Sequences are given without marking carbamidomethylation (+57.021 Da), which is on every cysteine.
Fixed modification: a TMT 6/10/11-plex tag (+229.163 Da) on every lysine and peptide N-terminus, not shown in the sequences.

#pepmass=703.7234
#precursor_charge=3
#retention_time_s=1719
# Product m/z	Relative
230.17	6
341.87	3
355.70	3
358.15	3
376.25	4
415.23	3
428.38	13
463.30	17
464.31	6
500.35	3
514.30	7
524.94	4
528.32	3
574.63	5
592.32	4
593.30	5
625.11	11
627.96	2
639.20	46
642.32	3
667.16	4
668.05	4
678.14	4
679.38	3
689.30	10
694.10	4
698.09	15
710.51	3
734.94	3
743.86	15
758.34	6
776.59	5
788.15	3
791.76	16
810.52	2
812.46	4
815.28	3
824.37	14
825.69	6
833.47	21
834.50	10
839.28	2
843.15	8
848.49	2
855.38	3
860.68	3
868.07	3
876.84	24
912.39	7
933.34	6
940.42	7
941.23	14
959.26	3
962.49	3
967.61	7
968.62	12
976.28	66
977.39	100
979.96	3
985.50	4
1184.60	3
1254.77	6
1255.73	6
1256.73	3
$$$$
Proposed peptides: no reliable match
Observed mass: 2108.148 Da

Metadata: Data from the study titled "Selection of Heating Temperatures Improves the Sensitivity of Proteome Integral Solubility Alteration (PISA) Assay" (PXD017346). The sample under study is from Homo sapiens. The study evaluates how the choice of heating temperatures affects the sensitivity of the proteome integral solubility alteration (PISA) thermal shift assay. Human cell line lysate was treated with a ligand (here 10 mM NAD) or control, heated at selected temperatures (52 and 54 °C), and the soluble fractions were compared by TMT-based quantitative proteomics. Conditions of this sample: material: cell line lysate. The protease used was trypsin. Mass spectrometer: Orbitrap Fusion. Fragmentation method: CID. The fragment scans are low resolution (about ±0.5 m/z).